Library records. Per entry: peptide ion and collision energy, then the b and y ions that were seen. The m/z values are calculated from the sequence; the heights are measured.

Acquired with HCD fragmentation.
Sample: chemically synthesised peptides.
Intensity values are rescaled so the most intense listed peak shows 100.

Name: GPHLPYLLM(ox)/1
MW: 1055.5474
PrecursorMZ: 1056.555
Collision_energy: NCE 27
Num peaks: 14
166.053 3 y1
279.137 6 y2
292.140 22 b3
392.221 6 y3
405.224 45 b4
502.277 4 b5
555.285 2 y4
652.337 100 y5
665.341 12 b6
765.422 15 y6
778.425 31 b7
891.509 39 b8
902.480 26 y7
999.533 1 y8

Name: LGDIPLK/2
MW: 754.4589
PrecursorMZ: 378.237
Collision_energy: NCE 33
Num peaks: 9
147.113 23 y1
171.113 6 b2
260.197 13 y2
286.140 17 b3
357.250 100 y3
470.334 25 y4
496.277 2 b5
585.361 5 y5
642.382 39 y6

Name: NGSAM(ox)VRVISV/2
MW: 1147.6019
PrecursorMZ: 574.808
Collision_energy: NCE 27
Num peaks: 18
118.086 18 y1
172.072 38 b2
205.118 100 y2
259.104 21 b3
318.202 6 y3
366.677 11 b7^2
416.211 31 b8^2
516.269 17 b10^2
573.372 28 y5
672.440 35 y6
732.346 10 b7
819.476 42 y7
831.414 41 b8
890.513 64 y8
944.498 56 b9
977.545 37 y9
1031.530 10 b10
1034.566 11 y10

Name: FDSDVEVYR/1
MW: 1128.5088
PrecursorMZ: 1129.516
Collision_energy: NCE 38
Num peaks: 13
175.119 74 y1
263.103 54 b2
338.182 23 y2
350.135 18 b3
437.251 40 y3
465.162 65 b4
564.230 16 b5
566.293 9 y4
665.362 100 y5
693.273 11 b6
780.389 4 y6
867.421 58 y7
982.448 3 y8

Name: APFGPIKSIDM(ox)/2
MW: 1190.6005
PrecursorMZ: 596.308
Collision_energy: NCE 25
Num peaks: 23
166.053 28 y1
169.097 32 b2
281.080 27 y2
316.166 18 b3
373.187 27 b4
394.164 1 y3
410.218 18 y7^2
438.728 2 y8^2
481.196 4 y4
512.263 17 y9^2
513.785 11 b10^2
560.789 100 y10^2
583.324 6 b6
609.291 12 y5
711.419 11 b7
722.375 3 y6
798.451 2 b8
819.428 43 y7
876.450 60 y8
911.535 19 b9
1023.518 51 y9
1026.562 24 b10
1120.571 2 y10

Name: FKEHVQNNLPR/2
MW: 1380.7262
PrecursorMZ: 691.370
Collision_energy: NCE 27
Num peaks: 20
175.119 12 y1
272.172 37 y2
276.171 30 b2
385.256 11 y3
405.213 31 b3
489.267 65 y8^2
499.299 12 y4
542.272 35 b4
553.789 70 y9^2
613.342 33 y5
617.836 32 y10^2
641.341 45 b5
741.400 100 y6
769.399 6 b6
840.469 65 y7
883.442 7 b7
977.528 70 y8
997.485 5 b8
1106.570 54 y9
1110.569 27 b9

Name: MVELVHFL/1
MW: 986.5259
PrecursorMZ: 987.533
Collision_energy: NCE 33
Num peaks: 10
132.102 5 y1
231.116 42 b2
279.170 15 y2
360.159 100 b3
416.229 68 y3
473.243 57 b4
515.298 10 y4
572.311 19 b5
709.370 31 b6
856.439 8 b7

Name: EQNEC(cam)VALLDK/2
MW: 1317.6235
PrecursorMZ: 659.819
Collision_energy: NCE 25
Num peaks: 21
147.113 18 y1
258.108 32 b2
262.140 73 y2
372.151 4 b3
375.224 77 y3
409.726 1 y7^2
474.247 2 y8^2
488.308 53 y4
501.194 4 b4
531.268 17 y9^2
559.345 100 y5
595.298 6 y10^2
658.413 46 y6
661.225 2 b5
760.293 2 b6
818.444 83 y7
831.330 3 b7
944.414 4 b8
947.487 38 y8
1057.498 3 b9
1061.530 100 y9

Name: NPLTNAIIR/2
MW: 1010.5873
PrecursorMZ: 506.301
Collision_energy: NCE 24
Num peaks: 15
175.119 13 y1
212.103 20 b2
288.203 15 y2
325.187 30 b3
400.753 7 y7^2
401.287 15 y3
426.235 9 b4
449.279 79 y8^2
472.324 21 y4
586.367 42 y5
611.315 2 b6
687.415 100 y6
724.399 2 b7
800.499 34 y7
897.552 2 y8

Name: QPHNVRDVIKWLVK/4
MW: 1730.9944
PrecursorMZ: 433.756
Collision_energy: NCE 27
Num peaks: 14
147.113 60 y1
246.181 40 y2
273.176 25 y4^2
337.223 10 y5^2
359.265 50 y3
419.268 5 y10^3
457.282 30 y11^3
502.968 60 y12^3
529.304 15 b13^3
530.288 15 b9^2
535.319 25 y13^3
545.345 100 y4
673.440 25 y5
685.419 5 y11^2

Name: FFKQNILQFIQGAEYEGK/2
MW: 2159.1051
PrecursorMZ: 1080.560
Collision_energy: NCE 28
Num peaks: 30
147.113 3 y1
204.134 45 y2
295.144 14 b2
333.177 33 y3
423.239 20 b3
496.240 49 y4
551.298 49 b4
625.283 33 y5
665.341 25 b5
696.320 14 y6
753.341 99 y7
778.425 72 b6
869.444 3 y15^2
881.400 67 y8
891.509 49 b7
933.491 100 y16^2
978.996 6 b16^2
994.484 62 y9
1007.026 13 y17^2
1019.567 45 b8
1141.552 87 y10
1166.636 30 b9
1269.611 64 y11
1279.720 33 b10
1382.695 96 y12
1407.778 23 b11
1495.779 17 y13
1535.837 10 b13
1609.822 25 y14
1737.881 9 y15

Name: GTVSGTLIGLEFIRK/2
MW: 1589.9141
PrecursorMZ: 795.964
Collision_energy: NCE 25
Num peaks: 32
147.113 5 y1
159.076 3 b2
258.145 5 b3
303.214 13 y2
345.177 10 b4
402.198 3 b5
416.298 5 y3
503.246 5 b6
544.845 1 y9^2
563.366 14 y4
595.369 5 y10^2
616.330 14 b7
623.880 11 y11^2
667.396 42 y12^2
692.409 18 y5
716.930 28 y13^2
722.912 7 b14^2
729.414 13 b8
767.454 3 y14^2
786.436 4 b9
805.493 12 y6
862.515 100 y7
899.520 4 b10
975.599 56 y8
1028.562 3 b11
1088.683 24 y9
1175.631 1 b12
1189.730 10 y10
1246.752 16 y11
1333.784 21 y12
1432.852 1 y13
1444.816 2 b14

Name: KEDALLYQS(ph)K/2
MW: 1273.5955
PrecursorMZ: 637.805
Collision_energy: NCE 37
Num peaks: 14
147.113 37 y1
258.145 63 b2
314.111 26 y2
373.172 58 b3
417.224 5 b7^2
442.170 5 y3
444.209 32 b4
557.293 79 b5
605.233 21 y4
670.377 100 b6
718.317 21 y5
833.440 47 b7
961.499 11 b8
1017.465 5 y8

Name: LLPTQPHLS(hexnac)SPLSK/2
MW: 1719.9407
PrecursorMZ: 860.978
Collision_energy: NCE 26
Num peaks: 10
147.113 3 y1
227.175 22 b2
234.145 5 y2
444.282 6 y4
553.334 14 b5
747.894 100 y12^2
821.425 4 y6
900.530 4 b8
1168.621 21 y9
1494.780 4 y12